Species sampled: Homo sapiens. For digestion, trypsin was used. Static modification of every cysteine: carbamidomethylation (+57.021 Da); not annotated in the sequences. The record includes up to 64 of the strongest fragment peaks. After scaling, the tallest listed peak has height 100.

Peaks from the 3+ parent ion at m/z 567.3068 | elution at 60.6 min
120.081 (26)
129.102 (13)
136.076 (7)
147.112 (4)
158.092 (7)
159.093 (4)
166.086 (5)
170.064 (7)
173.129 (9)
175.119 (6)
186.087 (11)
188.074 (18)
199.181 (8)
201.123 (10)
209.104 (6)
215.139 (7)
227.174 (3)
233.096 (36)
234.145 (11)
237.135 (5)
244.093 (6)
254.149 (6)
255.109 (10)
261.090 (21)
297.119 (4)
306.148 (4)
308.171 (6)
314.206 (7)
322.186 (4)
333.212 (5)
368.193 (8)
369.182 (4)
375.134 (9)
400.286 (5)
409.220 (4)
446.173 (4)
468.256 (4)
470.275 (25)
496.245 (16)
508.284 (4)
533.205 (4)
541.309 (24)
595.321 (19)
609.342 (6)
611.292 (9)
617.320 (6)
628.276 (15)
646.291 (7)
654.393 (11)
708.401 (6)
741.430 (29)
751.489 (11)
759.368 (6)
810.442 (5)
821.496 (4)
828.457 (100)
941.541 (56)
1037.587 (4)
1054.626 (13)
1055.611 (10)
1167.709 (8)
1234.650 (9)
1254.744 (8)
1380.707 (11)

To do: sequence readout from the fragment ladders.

In neutral form, the 3+ precursor at m/z 567.3068 has a mass of 1698.899 Da.

Take water plus a proton (19.018) as the start and read the y series from the C-terminus:
y1 147.112: +128.094 = K
y2 234.145: +87.033 = S
y3 333.212: +99.067 = V
y4 470.275: +137.063 = H
y5 541.309: +71.034 = A
y6 654.393: +113.084 = L/I
y7 741.430: +87.037 = S
y8 828.457: +87.027 = S
y9 941.541: +113.084 = L/I
y10 1054.626: +113.085 = L/I
y11 1167.709: +113.083 = L/I
y12 1254.744: +87.035 = S
Spacing between the final y ion and MH+: 445.16 = a gap (residues unknown)

b series, read from the N-terminus, starting from a proton (1.007):
b2 261.090: +260.083 = a gap that may be E + M (this step gives no order)
b3 375.134: +114.044 = N
b4 446.173: +71.039 = A
b5 533.205: +87.032 = S
b6 646.291: +113.086 = L/I
b7 759.368: +113.077 = L/I

The steps fix [gap 260.083]NASLLLSSLAHVSK, where a mass stands for residues that they leave open. L is written for L/I.

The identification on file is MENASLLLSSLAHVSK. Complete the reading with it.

ME weighs 260.083, for the gap of 260.083.
Its calculated mass is 1698.897 Da, and the precursor gives 1698.899.

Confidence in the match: 99%
Peak identities:
  147.11 y1 +K
  234.15 y2 +S
  333.21 y3 +V
  470.28 y4 +H
  541.31 y5 +A
  654.39 y6 +L
  741.43 y7 +S
  828.46 y8 +S
  941.54 y9 +L
  1054.63 y10 +L
  1167.71 y11 +L
  1254.74 y12 +S
  261.09 b2 +ME
  375.13 b3 +N
  446.17 b4 +A
  533.21 b5 +S
  646.29 b6 +L
  759.37 b7 +L
  129.10 y1-H2O
  810.44 y8-H2O
  1037.59 y10-NH3
  628.28 b6-H2O
  233.10 a2
  158.09 int. NA-CO
  173.13 int. SL-CO
  186.09 int. NA
  199.18 int. LL-CO
  201.12 int. SL
  209.10 int. AH
  227.17 int. LL
  237.14 int. HV
  244.09 int. EN
  308.17 int. AHV
  314.21 int. SLL
  322.19 int. LAH
  409.22 int. SLAH